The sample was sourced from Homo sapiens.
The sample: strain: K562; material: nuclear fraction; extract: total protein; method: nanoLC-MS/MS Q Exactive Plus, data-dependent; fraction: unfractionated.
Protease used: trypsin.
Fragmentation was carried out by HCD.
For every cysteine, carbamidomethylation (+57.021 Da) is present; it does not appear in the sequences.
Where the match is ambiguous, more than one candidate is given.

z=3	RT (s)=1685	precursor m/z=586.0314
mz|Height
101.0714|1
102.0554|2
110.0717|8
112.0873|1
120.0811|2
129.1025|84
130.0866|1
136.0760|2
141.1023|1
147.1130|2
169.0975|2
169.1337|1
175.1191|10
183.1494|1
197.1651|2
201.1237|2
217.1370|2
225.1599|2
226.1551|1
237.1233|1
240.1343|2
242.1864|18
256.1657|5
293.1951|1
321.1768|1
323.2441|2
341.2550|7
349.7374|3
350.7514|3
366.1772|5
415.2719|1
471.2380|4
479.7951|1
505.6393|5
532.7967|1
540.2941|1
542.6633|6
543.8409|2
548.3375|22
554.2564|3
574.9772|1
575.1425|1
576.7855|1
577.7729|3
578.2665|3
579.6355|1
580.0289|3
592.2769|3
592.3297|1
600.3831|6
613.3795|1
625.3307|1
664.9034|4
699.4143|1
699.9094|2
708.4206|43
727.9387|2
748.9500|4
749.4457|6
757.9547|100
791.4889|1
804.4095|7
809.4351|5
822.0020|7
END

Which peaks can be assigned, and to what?
175.1191 = y1 +R, 350.7514 = y5 2+, 415.2719 = y6 2+ +E, 479.7951 = y7 2+ +E, 543.8409 = y8 2+ +K, 600.3831 = y9 2+ +L, 664.9034 = y10 2+ +E, 708.4206 = y11 2+ +S, 757.9547 = y12 2+ +V, 505.6393 = y12 3+, 822.0020 = y13 2+ +K, 548.3375 = y13 3+, 242.1864 = b2 +LK, 341.2550 = b3 +V, 791.4889 = b13 2+, 699.4143 = y11-H2O 2+, 699.9094 = y11-NH3 2+, 748.9500 = y12-H2O 2+, 749.4457 = y12-NH3 2+, 225.1599 = b2-NH3, 323.2441 = b3-H2O, 580.0289 = precursor-H2O 3+, 102.0554 = immonium E, 112.0873 = immonium R-NH3

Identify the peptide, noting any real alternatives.
- LKVSELKEELKKRR, almost certain, 99%